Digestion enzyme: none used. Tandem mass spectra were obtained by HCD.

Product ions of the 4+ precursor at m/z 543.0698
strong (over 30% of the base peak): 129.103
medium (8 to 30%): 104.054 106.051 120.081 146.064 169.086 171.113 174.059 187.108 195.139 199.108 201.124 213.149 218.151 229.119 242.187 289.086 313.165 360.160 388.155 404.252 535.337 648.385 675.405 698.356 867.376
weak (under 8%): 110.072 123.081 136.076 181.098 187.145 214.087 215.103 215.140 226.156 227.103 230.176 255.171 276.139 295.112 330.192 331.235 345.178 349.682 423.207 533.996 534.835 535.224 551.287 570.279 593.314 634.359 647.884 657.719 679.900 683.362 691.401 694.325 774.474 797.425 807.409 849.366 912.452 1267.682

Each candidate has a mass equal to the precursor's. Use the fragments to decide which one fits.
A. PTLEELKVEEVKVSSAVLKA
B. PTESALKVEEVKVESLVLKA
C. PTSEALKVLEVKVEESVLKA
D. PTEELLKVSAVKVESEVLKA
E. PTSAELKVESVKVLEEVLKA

Option: A; peptide: PTLEELKVEEVKVSSAVLKA.

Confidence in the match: very strong
Fragment ions: y2-NH3 201.124 | y2 218.151 | b2 199.108 | a2 171.113 | y7 675.405 | y19^3+ 691.401 | b5 570.279 | y8 774.474 | y3 331.235 | y18^3+ 657.719 | b6 683.362 | b2-H2O 181.098 | b11 1267.682 | y15^3+ 533.996 | y13^2+ 679.900